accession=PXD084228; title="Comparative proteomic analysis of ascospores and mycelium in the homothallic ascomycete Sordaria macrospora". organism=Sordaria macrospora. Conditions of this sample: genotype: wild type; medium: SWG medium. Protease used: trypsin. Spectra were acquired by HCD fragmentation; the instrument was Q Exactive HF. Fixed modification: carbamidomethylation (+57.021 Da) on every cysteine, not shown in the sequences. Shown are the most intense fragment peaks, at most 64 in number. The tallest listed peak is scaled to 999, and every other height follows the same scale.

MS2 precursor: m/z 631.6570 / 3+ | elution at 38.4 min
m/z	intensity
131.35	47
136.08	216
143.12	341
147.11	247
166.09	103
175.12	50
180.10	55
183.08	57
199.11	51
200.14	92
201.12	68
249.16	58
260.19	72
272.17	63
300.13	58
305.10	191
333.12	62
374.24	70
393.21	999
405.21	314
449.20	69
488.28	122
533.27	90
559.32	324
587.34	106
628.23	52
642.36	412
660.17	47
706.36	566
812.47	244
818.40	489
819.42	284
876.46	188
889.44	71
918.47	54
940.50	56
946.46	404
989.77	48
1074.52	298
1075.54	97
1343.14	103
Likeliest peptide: KAAFDLGDAGAGIM[Oxidation]ANNLK
Estimated confidence: 99%
Modified residues: oxidation on M14
Formula: C81H133N23O27S
Calculated monoisotopic mass: 1891.9462 Da
Error: +1.6 ppm
Share of listed intensity explained: 52%
Protein's organism: Sordaria macrospora
Order not shown by the fragments: K1-A2, A3-D5, L6-D8
Identified fragments: [(147.11, "y1+ +K"), (260.19, "y2+ +L"), (374.24, "y3+ +N"), (488.28, "y4+ +N"), (559.32, "y5+ +A"), (706.36, "y6+ +M[Oxidation]"), (876.46, "y8+ +GI"), (200.14, "b2+ +KA"), (533.27, "b5+ +AFD"), (818.40, "b8+ +LGD"), (889.44, "b9+ +A"), (946.46, "b10+ +G"), (1074.52, "b12+ +AG"), (642.36, "y6-CH4SO+"), (812.47, "y8-CH4SO+"), (918.47, "a10+"), (333.12, "internal-M[Oxidation]AN")]